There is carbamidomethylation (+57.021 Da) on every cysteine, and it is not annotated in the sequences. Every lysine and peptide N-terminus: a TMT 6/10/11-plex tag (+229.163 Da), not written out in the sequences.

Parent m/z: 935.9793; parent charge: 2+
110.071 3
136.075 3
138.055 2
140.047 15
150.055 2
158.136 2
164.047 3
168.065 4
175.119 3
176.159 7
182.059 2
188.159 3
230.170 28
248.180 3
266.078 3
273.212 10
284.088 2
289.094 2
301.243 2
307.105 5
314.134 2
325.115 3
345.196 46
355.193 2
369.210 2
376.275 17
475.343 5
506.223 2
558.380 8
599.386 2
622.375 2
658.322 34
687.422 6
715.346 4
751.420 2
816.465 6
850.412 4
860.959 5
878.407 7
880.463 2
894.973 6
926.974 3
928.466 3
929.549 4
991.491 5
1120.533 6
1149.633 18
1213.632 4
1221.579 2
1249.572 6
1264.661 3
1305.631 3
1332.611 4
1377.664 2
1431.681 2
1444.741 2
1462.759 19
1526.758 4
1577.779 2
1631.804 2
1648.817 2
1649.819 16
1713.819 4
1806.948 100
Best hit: DPTDGYLEEM(ox)VK - 0.99
Elemental formula: C76[13C]8H133N15[15N]2O28S | Calculated mass: 1869.9436 Da | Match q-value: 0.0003 | Protein's organism: Nematostella vectensis | Precursor neutral mass: 1869.944 Da
Peak annotations:
* 345.196 = b1
* 658.322 = b4
* 230.170 = whole tag
* 1462.759 = y11-CH4SO
* 1149.633 = y8-CH4SO
* 376.275 = y1
* 558.380 = y3-CH4SO
* 878.407 = b6
* 687.422 = y4-CH4SO
* 1120.533 = b8
* 1249.572 = b9
* 816.465 = y5-CH4SO
* 475.343 = y2
* 991.491 = b7
* 929.549 = y6-CH4SO
* 1526.758 = y11
* 1213.632 = y8
* 850.412 = a6
* 1332.611 = b10-CH4SO
* 715.346 = b5
* 926.974 = precursor-H2O^2
* 1264.661 = y9-CH4SO
* 136.075 = imm Y
* 1431.681 = b11-CH4SO
* 1221.579 = a9
* 622.375 = y3
* 751.420 = y4
* 314.134 = int(PTD)
* 880.463 = y5

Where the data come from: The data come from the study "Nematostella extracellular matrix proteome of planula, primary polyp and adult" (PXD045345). The analysed material came from Nematostella vectensis. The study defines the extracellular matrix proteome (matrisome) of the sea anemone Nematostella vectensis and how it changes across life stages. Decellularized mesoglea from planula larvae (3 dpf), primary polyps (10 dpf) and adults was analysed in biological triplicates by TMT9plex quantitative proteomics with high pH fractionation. Conditions of this sample: material: decellularized mesoglea (extracellular matrix). Enzymatic digestion was performed using trypsin. What were the spectra measured on? Q Exactive.